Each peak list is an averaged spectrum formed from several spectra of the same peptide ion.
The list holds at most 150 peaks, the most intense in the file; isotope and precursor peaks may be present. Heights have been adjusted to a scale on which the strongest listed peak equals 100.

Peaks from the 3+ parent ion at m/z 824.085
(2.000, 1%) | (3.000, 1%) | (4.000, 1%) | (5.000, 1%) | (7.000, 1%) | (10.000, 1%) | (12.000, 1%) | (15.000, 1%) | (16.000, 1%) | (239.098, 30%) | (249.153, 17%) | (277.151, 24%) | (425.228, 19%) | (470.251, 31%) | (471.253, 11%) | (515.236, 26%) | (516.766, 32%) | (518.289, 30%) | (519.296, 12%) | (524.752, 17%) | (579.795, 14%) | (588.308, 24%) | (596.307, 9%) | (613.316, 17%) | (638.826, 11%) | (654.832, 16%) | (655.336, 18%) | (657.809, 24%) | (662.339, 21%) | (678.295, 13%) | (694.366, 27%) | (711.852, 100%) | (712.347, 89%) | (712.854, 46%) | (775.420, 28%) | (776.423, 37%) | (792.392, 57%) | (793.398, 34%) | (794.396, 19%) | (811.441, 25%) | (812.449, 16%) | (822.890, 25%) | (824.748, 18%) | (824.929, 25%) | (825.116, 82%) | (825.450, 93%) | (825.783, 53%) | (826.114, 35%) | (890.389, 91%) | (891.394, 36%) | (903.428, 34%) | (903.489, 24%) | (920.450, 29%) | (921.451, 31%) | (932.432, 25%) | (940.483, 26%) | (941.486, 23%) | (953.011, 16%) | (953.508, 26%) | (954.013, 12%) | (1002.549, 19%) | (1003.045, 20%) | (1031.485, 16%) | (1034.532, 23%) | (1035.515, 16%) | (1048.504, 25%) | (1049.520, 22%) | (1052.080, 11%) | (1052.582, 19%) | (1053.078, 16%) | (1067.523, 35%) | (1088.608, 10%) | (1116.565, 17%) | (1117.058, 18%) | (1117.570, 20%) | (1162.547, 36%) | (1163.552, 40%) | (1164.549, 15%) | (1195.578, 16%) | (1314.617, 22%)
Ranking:
1) YLLQSGLQEYLNQQGFHIVGY [99%]
Mods: none
Formula: C115H168N28O33
Calculated mass: 2469.2329 Da
Cleavages seen: 12 of 20
Annotation: [(239.098, "y2"), (249.153, "a2"), (277.151, "b2"), (518.289, "b4"), (519.296, "b4+i"), (524.752, "y9^2"), (588.308, "y5"), (662.339, "b6"), (775.420, "b7"), (792.392, "y7"), (793.398, "y7+i"), (794.396, "y7+2i"), (903.428, "y8-17"), (903.489, "b8"), (920.450, "y8"), (921.451, "y8+i"), (1031.485, "y9-17"), (1048.504, "y9"), (1049.520, "y9+i"), (1116.565, "b19^2"), (1117.058, "b19^2+i"), (1117.570, "b19^2+2i"), (1162.547, "y10"), (1163.552, "y10+i"), (1164.549, "y10+2i"), (1195.578, "b10")]

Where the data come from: Taxonomy: Zea mays. Frag. method: CID.